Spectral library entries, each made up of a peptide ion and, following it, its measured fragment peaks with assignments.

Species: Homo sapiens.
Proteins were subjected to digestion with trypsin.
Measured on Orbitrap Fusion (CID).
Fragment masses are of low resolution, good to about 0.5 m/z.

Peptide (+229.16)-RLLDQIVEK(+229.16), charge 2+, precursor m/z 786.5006
230.2[2] / 344.2[4] / 376.2[10] y1 / 386.1[3] / 487.2[2] / 499.4[3] b2 / 500.3[1] b2 iso1 / 505.4[7] y2 /
530.2[2] / 562.4[4] / 563.2[5] / 564.1[6] / 565.4[5] / 584.5[1] / 596.1[3] / 597.3[3] /
598.8[4] / 600.7[1] / 602.5[1] / 604.4[6] y3 / 612.3[3] / 629.4[1] / 630.1[2] / 655.4[2] /
663.1[3] / 673.4[4] / 682.3[2] / 685.4[1] / 699.1[4] / 700.3[1] / 707.5[3] / 708.2[5] /
709.0[1] / 710.4[8] b4-NH3 / 711.5[1] b4-NH3 iso1 / 717.3[3] / 720.6[1] / 726.4[1] / 727.5[100] b4 / 737.6[1] /
739.8[2] / 748.1[1] / 756.6[6] / 762.1[2] / 763.5[3] / 764.3[3] / 765.3[5] / 768.6[3] /
769.6[1] / 770.4[1] / 777.8[27] prec-H2O^2 / 779.1[1] / 808.3[1] / 809.5[3] / 810.4[2] / 811.4[1] /
827.4[10] y5-H2O or a5 / 828.4[22] y5-NH3 / 829.3[2] y5-NH3 iso1 / 830.2[1] / 844.5[2] / 845.6[68] y5 / 847.1[1] / 855.4[3] /
861.2[3] / 862.3[4] / 872.3[2] / 909.4[1] / 910.4[1] / 926.6[1] / 942.7[2] / 943.7[2] /
960.6[5] y6 / 968.5[2] / 972.0[1] / 973.5[1] / 974.5[3] / 975.3[2] / 976.3[2] / 1007.6[4] /
1008.5[5] / 1009.5[6] / 1010.5[3] / 1039.6[1] / 1042.6[1] / 1067.7[2] b7 / 1073.6[2] y7 / 1083.7[1] /
1186.7[6] y8 / 1187.5[2] / 1196.9[14] b8 / 1198.6[2] / 1214.9[2] / 1342.8[2] / 1397.0[3] / 1397.8[2] /
1413.9[10] / 1414.9[12] / 1416.0[6] / 1417.0[5]
Confidence: 0.99

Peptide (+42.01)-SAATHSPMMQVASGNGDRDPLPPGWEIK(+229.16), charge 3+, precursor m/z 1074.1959
373.4[2] / 376.3[2] / 464.2[2] / 489.3[3] y2 / 492.1[4] / 493.0[2] / 510.2[5] b5 / 528.4[8] y7^2 /
569.3[1] / 579.2[2] / 597.3[12] b6 / 598.4[2] b6 iso1 / 618.4[2] / 760.8[2] / 769.1[21] y11^2 / 825.4[3] b8 /
855.1[2] y13^2 / 861.5[3] y5 / 872.3[1] / 898.3[1] / 912.0[1] / 912.6[2] / 921.7[2] / 940.0[2] /
940.7[4] / 944.4[9] / 950.4[11] y24^3 / 956.2[2] / 958.5[5] y6 / 959.6[3] y6 iso1 / 960.9[3] / 969.8[12] b19-H2O^2 or b19-NH3^2 /
970.7[2] / 977.6[1] / 978.3[9] / 979.0[16] / 980.4[1] / 984.2[17] y16^2 / 1001.7[1] / 1007.7[2] /
1016.7[1] / 1019.7[13] y17^2 / 1031.4[3] / 1037.8[2] / 1054.0[5] / 1055.7[32] y7 / 1056.7[12] y7 iso1 / 1057.8[3] /
1060.6[3] / 1062.7[9] / 1083.9[1] / 1084.5[2] / 1125.0[4] / 1132.7[2] / 1133.6[5] / 1161.5[2] /
1165.7[1] / 1183.6[3] b11 / 1184.7[2] b11 iso1 / 1198.6[2] / 1199.2[2] / 1254.5[3] b12 / 1255.6[2] b12 iso1 / 1264.3[4] y21^2 /
1265.8[23] y9 / 1266.8[11] y9 iso1 / 1267.7[2] / 1302.6[1] / 1304.2[5] / 1305.1[2] / 1313.2[100] y22^2 / 1315.2[3] /
1347.2[3] y23-H2O^2 / 1348.0[5] / 1349.1[1] / 1356.8[62] / 1359.7[8] / 1360.6[2] / 1362.5[2] / 1366.8[1] /
1380.8[2] / 1416.3[4] / 1423.6[4] / 1425.0[14] y24^2 / 1425.8[4] / 1446.6[3] / 1475.6[4] / 1523.7[2] /
1532.6[5] / 1536.8[2] y11 / 1537.9[2] y11 iso1 / 1569.8[5] b16 / 1570.7[2] b16 iso1 / 1656.9[2] / 1666.8[1] / 1667.7[1] /
1684.7[4] b17 / 1685.6[2] b17 iso1 / 1686.5[1] / 1938.3[1]
Confidence: 0.99

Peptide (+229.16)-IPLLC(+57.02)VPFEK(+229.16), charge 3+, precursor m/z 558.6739
217.2[2] / 342.2[1] / 366.2[2] / 368.5[4] / 374.4[5] / 375.5[100] y4^2 / 377.1[2] / 413.9[11] b5^2 /
415.8[1] / 417.9[38] / 419.2[1] / 424.9[8] y5^2 / 449.6[1] / 452.6[4] / 463.4[30] b6^2 / 470.3[6] /
479.4[6] / 487.5[1] / 505.3[17] y2 / 506.3[2] y2 iso1 / 511.9[3] b7^2 / 522.9[1] / 536.0[30] / 553.2[1] /
585.5[34] b8^2 / 604.3[11] / 605.3[3] / 650.1[21] b9^2 / 652.4[4] y3 / 666.5[3] / 717.6[5] / 735.5[6] /
736.5[1] / 748.4[2] / 749.5[52] y4 / 750.6[11] y4 iso1 / 826.5[10] b5 / 827.5[2] b5 iso1 / 848.5[2] y5 / 924.5[1] /
925.5[39] b6 / 926.6[16] b6 iso1 / 927.7[1] / 957.6[2] / 958.5[1]
Confidence: 0.99

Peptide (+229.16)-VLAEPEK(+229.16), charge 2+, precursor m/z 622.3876
230.2[15] / 301.3[8] a1 / 302.1[1] / 329.2[17] b1 / 330.2[2] / 352.2[2] / 376.3[12] y1 / 377.4[1] y1 iso1 /
408.4[1] / 414.3[2] / 416.4[1] / 433.3[1] / 434.2[1] / 442.3[16] b2 / 443.3[1] b2 iso1 / 487.3[1] /
505.3[1] / 513.3[14] b3 / 514.4[2] b3 iso1 / 539.3[2] / 542.9[1] / 544.1[5] / 558.4[1] / 573.7[4] /
577.0[1] / 581.5[1] / 584.4[2] y3-H2O / 590.4[100] / 591.5[3] / 592.4[1] / 598.2[1] / 600.7[11] /
602.5[50] y3 / 605.8[9] / 608.4[1] / 609.6[1] / 611.2[6] / 613.5[9] prec-H2O^2 / 614.5[3] / 615.6[1] /
641.3[1] / 642.5[34] b4 / 713.5[4] y4-H2O / 728.4[1] / 731.5[9] y4 / 750.4[1] / 777.3[2] / 802.6[18] y5 /
837.5[1] / 851.5[2] b6-NH3 / 864.9[1] / 868.6[8] b6 / 886.5[2] / 914.6[1] / 915.6[28] y6 / 916.9[2] /
1014.7[7] / 1068.6[2] / 1085.7[15] / 1086.7[17] / 1087.7[8] / 1088.6[6] / 1089.6[1]
Confidence: 0.99

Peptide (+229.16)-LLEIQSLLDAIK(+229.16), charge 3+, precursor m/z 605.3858
367.5[2] / 376.2[47] y1 / 377.3[14] y1 iso1 / 475.9[1] / 489.3[25] y2 / 490.2[8] y2 iso1 / 491.3[1] / 505.1[18] b7-H2O^2 /
510.7[2] / 514.1[13] b7^2 / 515.1[1] / 522.3[2] / 542.5[1] / 544.7[1] / 560.4[4] y3 / 561.5[1] y3 iso1 /
564.4[2] / 568.0[1] / 570.8[31] b8^2 / 573.5[3] / 574.6[1] / 585.4[3] b3 / 587.6[1] / 589.0[2] /
593.8[1] / 594.6[2] / 595.5[2] / 596.5[3] / 597.1[1] / 599.0[1] / 599.8[2] / 619.5[2] /
627.9[9] b9^2 / 628.7[2] / 629.4[2] / 630.0[1] / 657.3[2] / 662.6[2] / 663.6[85] b10^2 / 665.1[7] /
675.3[13] y4 / 676.3[5] y4 iso1 / 677.1[2] / 682.6[1] / 696.9[1] / 698.4[1] / 710.7[2] / 711.4[5] /
719.0[3] / 720.3[100] b11^2 / 721.6[3] / 722.3[2] / 760.1[1] / 785.7[2] / 788.5[4] y5 / 789.3[3] /
804.5[1] / 834.2[1] / 892.8[2] / 913.3[1] / 1026.6[2] / 1028.8[2]
Confidence: 0.99